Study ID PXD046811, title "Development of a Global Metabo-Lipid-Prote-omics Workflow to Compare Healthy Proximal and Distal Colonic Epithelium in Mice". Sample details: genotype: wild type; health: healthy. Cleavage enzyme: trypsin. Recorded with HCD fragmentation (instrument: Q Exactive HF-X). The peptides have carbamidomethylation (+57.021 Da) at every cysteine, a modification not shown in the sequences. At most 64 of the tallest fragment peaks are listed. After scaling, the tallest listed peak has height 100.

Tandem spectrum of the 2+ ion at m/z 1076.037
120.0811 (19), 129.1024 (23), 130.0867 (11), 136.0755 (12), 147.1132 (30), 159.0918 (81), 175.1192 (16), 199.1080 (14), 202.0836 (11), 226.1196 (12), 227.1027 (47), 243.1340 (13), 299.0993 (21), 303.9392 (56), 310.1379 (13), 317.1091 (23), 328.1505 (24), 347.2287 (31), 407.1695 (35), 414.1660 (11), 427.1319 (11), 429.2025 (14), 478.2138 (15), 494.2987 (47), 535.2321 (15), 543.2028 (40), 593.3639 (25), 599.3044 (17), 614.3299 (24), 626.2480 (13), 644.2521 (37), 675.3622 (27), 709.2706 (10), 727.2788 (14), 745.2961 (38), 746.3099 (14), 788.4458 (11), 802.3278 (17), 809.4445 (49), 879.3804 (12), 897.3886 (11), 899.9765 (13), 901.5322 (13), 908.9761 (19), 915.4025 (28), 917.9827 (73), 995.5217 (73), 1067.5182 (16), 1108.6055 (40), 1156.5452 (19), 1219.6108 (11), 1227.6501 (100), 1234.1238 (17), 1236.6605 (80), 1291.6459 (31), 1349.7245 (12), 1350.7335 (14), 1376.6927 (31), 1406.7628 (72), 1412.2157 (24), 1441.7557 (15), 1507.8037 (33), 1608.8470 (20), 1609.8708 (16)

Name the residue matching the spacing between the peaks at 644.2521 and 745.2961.
A gap of 101.0440 fits threonine (T), residue mass 101.0477.

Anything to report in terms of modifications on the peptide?
No, none.

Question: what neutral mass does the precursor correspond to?
Subtract 1.00728 from the m/z and multiply the result by 2: 2150.059 Da.

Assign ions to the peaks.
y1 at 147.1132 | y3 at 347.2287 | y4 at 494.2987 | y5 at 593.3639 | y7 at 809.4445 | y8 at 995.5217 | y9 at 1108.6055 | y10 at 1236.6605 | y11 at 1349.7245 | y12 at 1406.7628 | y13 at 1507.8037 | y14 at 1608.8470 | y16++ at 917.9827 | b3 at 202.0836 | b4 at 317.1091 | b5 at 414.1660 | b6 at 543.2028 | b7 at 644.2521 | b8 at 745.2961 | b9 at 802.3278 | b10 at 915.4025 | b12 at 1156.5452 | y1-H2O at 129.1024 | y1-NH3 at 130.0867 | y16-H2O++ at 908.9761 | b4-H2O at 299.0993 | b7-H2O at 626.2480 | b8-H2O at 727.2788 | b10-H2O at 897.3886 | precursor-NH3++ at 1067.5182 | internal PE-CO at 199.1080 | internal PE at 227.1027 | internal PET-H2O at 310.1379 | internal PET at 328.1505 | internal PETTGI at 599.3044 | Imm-F at 120.0811 | Imm-W at 159.0918 | y11 iso1 at 1350.7335

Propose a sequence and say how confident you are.
GGSDPETTGIQIWSEVFTVK 99%

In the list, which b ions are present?
b3, b4, b5, b6, b7, b8, b9, b10 and b12.

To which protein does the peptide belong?
Atlastin-3 (Atl3, Q91YH5), residues 110 to 129.